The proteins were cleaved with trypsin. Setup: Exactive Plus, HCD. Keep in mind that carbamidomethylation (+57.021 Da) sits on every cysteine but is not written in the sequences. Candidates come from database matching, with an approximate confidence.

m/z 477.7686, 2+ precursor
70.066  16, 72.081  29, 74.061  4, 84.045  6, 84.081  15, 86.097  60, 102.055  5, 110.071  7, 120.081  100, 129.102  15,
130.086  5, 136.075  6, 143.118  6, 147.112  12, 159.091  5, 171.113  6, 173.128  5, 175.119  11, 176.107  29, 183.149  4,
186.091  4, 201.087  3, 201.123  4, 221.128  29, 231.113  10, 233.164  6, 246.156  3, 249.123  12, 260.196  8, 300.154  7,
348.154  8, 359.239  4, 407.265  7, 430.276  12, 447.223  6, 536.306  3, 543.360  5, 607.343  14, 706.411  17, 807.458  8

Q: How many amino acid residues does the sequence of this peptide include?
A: 8 amino acid residues.

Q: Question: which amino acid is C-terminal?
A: Residue: lysine (K).

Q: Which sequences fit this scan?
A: FTVAEFIK
Reliability: very high

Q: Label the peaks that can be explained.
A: y1 (147.112), y2 (260.196), y3 (407.265), y4 (536.306), y5 (607.343), y6 (706.411), y7 (807.458), b2 (249.123), y1-H2O (129.102), y1-NH3 (130.086), b2-H2O (231.113), a2 (221.128), int. VA-CO (143.118), int. VA (171.113), int. TV-CO (173.128), int. AE (201.087), int. TV (201.123), int. VAE (300.154), int. AEF (348.154), int. VAEF (447.223), V immonium (72.081), T immonium (74.061), E-H2O immonium (84.045), K-NH3 immonium (84.081), L/I immonium (86.097), E immonium (102.055), F immonium (120.081)

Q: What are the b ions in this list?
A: b2.

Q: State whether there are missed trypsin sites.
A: Missed cleavages: none.